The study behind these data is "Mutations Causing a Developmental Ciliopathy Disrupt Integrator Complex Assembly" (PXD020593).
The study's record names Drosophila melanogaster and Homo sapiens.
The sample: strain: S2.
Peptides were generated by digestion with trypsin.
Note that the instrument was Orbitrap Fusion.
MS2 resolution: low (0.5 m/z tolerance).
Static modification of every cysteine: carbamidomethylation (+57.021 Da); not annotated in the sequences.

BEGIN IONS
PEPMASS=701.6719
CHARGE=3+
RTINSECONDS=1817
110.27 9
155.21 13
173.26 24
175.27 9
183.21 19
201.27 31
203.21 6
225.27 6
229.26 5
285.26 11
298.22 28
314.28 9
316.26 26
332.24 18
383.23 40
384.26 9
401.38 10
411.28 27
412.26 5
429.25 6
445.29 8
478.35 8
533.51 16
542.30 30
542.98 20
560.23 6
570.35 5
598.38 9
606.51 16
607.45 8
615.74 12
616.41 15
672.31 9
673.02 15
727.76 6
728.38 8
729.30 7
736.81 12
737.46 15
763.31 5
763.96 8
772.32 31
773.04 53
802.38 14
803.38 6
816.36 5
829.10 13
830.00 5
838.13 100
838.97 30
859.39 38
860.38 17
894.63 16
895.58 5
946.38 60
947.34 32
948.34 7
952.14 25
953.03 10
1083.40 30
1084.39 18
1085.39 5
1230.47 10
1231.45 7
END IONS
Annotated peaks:
* 175.27 = y1+ +R
* 478.35 = y4+ +ATM
* 606.51 = y5+ +Q
* 802.38 = y7+ +PV
* 859.39 = y8+ +G
* 946.38 = y9+ +S
* 1083.40 = y10+ +H
* 542.30 = y10++
* 1230.47 = y11+ +F
* 615.74 = y11++
* 672.31 = y12++ +I
* 736.81 = y13++ +E
* 772.32 = y14++ +A
* 838.13 = y15++ +M
* 894.63 = y16++ +I
* 952.14 = y17++ +D
* 201.27 = b2+ +EA
* 429.25 = b4+ +DI
* 560.23 = b5+ +M
* 533.51 = y10-H2O++
* 829.10 = y15-H2O++
* 183.21 = b2-H2O+
* 298.22 = b3-H2O+
* 570.35 = b10-H2O++
* 173.26 = a2+
* 316.26 = b3+ or b6++
* 411.28 = b4-H2O+ or y11+++
* 110.27 = immonium H
* 607.45 = y5+ 13C
* 803.38 = y7+ 13C
* 860.38 = y8+ 13C
* 947.34 = y9+ 13C
* 1084.39 = y10+ 13C
* 1231.45 = y11+ 13C
Interpretation: EADIMAEIFHSGPVQATMR (prob. 99%)
Formula: C90H143N25O29S2
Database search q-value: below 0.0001
Source protein: RE01730p (Swim, Q7JWQ7)
Location: 322-340
Protein's organism: Drosophila melanogaster